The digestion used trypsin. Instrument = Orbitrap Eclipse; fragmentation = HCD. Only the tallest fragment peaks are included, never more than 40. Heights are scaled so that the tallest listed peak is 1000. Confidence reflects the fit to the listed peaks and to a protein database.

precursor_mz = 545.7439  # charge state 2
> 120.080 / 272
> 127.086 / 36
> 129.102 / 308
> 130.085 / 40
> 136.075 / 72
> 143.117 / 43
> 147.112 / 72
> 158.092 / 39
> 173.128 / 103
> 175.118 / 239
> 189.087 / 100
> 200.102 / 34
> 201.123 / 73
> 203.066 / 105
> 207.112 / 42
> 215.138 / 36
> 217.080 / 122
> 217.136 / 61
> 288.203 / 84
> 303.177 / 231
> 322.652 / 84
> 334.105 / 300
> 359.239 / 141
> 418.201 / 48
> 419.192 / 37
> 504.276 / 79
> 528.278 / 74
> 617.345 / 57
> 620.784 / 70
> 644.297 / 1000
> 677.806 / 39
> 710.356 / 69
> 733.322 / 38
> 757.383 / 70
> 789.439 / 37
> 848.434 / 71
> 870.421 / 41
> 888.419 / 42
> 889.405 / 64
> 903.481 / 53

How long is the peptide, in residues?
9 residues long.

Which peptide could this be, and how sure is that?
- SDMIPEDQR, 99%

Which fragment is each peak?
644.297 y5+ | 334.105 b3+ | 175.118 y1+ | 303.177 y2+ | 203.066 b2+ | 322.652 y5++ | 757.383 y6+ | 418.201 y3+ | 888.419 y7+ | 158.092 y1-NH3+

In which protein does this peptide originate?
Plectin (PLEC, Q9JI55), residues 3519 to 3527 (not unique: other genes encoding it, 2).

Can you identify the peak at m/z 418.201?
Identity of m/z 418.201: y3+ - the last 3 residues (DQR), charge 1+.

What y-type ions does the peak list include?
y1, y2, y3, y5, y6 and y7.

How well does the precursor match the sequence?
Compared with the calculated m/z (545.7453), the error amounts to -2.6 ppm.